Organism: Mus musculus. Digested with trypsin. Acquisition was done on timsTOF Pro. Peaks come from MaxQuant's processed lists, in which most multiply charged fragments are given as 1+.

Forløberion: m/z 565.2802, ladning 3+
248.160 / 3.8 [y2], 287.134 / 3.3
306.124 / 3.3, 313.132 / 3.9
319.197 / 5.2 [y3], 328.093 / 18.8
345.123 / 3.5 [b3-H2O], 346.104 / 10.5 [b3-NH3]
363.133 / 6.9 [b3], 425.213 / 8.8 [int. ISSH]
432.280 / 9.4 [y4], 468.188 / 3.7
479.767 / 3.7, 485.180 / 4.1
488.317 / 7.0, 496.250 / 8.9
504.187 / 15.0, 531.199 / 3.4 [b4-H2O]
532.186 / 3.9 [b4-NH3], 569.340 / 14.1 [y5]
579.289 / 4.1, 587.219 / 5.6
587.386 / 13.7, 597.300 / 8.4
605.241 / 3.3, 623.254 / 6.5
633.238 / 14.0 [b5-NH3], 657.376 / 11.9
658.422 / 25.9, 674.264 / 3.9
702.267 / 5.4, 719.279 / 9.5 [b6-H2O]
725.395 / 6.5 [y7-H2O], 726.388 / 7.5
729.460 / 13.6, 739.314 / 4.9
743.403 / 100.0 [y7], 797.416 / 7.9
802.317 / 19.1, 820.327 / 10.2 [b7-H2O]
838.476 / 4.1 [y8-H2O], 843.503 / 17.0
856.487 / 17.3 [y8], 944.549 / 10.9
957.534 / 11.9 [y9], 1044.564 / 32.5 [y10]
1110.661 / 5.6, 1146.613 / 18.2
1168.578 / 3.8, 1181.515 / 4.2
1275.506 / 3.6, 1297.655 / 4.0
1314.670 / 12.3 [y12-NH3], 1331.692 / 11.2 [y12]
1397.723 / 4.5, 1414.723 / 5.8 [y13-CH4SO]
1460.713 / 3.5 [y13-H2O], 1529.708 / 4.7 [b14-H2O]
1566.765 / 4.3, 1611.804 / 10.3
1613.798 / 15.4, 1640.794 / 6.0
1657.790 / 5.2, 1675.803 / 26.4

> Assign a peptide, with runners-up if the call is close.
QSM[Oxidation]WTSTISSHLATK [99%]

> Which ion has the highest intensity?
m/z 743.403 corresponds to y7, i.e. the last 7 residues (SSHLATK), charge 1+.

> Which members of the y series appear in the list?
y2, y3, y4, y5, y7, y8, y9, y10 and y12.